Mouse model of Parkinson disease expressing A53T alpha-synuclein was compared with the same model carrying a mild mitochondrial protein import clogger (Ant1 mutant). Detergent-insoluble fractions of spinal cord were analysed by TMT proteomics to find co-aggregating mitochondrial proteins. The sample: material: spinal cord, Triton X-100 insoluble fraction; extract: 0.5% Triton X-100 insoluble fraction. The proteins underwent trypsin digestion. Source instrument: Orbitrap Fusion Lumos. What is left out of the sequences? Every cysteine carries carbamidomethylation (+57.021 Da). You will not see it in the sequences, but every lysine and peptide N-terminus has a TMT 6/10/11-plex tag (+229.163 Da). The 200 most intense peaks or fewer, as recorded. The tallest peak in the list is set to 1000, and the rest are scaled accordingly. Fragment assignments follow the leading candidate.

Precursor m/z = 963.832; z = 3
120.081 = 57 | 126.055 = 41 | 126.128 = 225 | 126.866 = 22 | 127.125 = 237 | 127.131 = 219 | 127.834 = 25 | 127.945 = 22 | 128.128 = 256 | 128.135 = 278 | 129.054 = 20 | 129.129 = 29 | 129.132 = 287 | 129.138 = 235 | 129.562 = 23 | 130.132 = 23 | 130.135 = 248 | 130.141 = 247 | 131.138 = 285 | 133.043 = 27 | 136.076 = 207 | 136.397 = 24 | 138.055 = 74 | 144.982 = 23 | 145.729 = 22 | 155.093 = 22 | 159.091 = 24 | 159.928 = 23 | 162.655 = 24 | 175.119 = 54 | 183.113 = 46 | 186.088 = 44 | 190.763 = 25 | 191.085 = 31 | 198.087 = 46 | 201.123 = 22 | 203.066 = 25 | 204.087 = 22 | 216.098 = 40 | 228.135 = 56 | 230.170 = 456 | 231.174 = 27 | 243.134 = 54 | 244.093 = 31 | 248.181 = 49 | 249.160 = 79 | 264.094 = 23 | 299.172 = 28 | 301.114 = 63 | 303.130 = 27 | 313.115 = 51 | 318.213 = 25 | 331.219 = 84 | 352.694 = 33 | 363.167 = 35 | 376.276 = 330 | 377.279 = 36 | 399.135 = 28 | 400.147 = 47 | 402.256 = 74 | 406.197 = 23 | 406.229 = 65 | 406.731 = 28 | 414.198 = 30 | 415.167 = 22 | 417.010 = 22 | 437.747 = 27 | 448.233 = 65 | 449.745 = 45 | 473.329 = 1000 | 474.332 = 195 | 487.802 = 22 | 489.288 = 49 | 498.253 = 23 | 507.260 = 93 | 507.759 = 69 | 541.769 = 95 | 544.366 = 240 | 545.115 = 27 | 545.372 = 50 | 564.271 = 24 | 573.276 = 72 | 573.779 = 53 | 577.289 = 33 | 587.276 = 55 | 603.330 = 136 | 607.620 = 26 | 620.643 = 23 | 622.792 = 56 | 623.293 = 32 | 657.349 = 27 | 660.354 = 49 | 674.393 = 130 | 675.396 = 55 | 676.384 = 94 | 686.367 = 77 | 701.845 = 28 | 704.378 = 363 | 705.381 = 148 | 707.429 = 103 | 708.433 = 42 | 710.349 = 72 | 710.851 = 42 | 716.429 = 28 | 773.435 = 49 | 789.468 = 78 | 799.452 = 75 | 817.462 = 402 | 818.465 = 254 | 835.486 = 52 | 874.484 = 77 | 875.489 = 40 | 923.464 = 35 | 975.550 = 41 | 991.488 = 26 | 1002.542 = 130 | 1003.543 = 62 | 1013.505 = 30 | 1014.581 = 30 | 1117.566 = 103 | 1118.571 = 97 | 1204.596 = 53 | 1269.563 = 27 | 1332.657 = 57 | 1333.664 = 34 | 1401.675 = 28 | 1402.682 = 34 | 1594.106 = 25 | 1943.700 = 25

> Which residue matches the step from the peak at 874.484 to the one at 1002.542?
A residue mass of 128.059, that of glutamine (Q), matches the observed gap of 128.058.

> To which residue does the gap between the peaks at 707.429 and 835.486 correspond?
The separation is 128.057, consistent with glutamine (Q) at residue mass 128.059.

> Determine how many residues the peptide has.
22 amino acid residues.

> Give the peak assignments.
376.276: y1 | 473.329: y2 | 544.366: y3 | 707.429: y4 | 835.486: y5 | 331.219: b1 | 402.256: b2 | 489.288: b3 | 603.330: b4 | 704.378: b5 | 817.462: b6 | 874.484: b7 | 1002.542: b8 | 1117.566: b9 | 1204.596: b10 | 1332.657: b11 | 686.367: b5-H2O | 799.452: b6-H2O | 1401.675: b12-H2O | 676.384: a5 | 789.468: a6 | 186.088: internal GQ | 198.087: internal NT-H2O | 203.066: internal DS | 216.098: internal NT | 228.135: internal VQ | 243.134: internal LE | 244.093: internal QD | 299.172: internal IGQ | 301.114: internal GQD | 303.130: internal SNT | 363.167: internal QYA | 406.197: internal YLE | 414.198: internal IGQD | 136.076: Imm-Y | 230.170: cleaved tag | 126.128: reporter ion | 127.125: reporter ion | 127.131: reporter ion | 128.128: reporter ion | 128.135: reporter ion | 129.129: reporter ion | 129.132: reporter ion | 129.138: reporter ion | 130.132: reporter ion | 130.135: reporter ion | 130.141: reporter ion | 131.138: reporter ion | 231.174: cleaved tag isotope | 377.279: y1 isotope | 474.332: y2 isotope | 545.372: y3 isotope | 705.381: b5 isotope | 708.433: y4 isotope | 818.465: b6 isotope | 875.489: b7 isotope | 1003.543: b8 isotope | 1118.571: b9 isotope | 1333.664: b11 isotope | 1402.682: b12-H2O isotope

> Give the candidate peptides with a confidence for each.
TASNTIGQDSQSMYLEVQYAPK, confident, 99%